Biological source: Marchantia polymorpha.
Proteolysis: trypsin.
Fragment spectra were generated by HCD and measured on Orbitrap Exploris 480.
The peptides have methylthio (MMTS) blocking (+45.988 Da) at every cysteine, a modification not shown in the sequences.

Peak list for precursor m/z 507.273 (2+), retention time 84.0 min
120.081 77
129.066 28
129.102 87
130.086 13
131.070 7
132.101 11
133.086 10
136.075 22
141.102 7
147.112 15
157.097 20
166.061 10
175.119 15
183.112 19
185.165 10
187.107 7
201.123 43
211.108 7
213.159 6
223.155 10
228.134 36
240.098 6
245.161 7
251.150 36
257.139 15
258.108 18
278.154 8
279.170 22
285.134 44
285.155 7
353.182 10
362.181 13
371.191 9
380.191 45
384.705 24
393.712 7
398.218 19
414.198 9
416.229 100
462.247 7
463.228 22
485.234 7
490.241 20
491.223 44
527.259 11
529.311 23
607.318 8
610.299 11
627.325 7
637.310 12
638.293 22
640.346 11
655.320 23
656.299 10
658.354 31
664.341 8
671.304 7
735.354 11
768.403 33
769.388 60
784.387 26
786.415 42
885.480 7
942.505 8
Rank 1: AGVQEIHFL (99%)
Mods: none; Molecular formula: C47H72N12O13; Theoretical neutral mass: 1012.5342 Da; Share of listed intensity explained: 49%; Observed mass: 1012.531 Da; Order not fixed by the main ion series: none
Labelled peaks:
Imm-F: 120.081
b2: 129.066
y1: 132.101
b3: 228.134
y2: 279.170
int GVQ: 285.155
int QEI-H2O: 353.182
int EIH-H2O: 362.181
int QEI: 371.191
int EIH: 380.191
y6-H2O++: 384.705
y6++: 393.712
y3-H2O: 398.218
int GVQE: 414.198
y3: 416.229
b5: 485.234
int EIHF: 527.259
y4: 529.311
y5-H2O: 640.346
y5: 658.354
y6-H2O: 768.403
y6-NH3: 769.388
y6: 786.415
y7: 885.480
y8: 942.505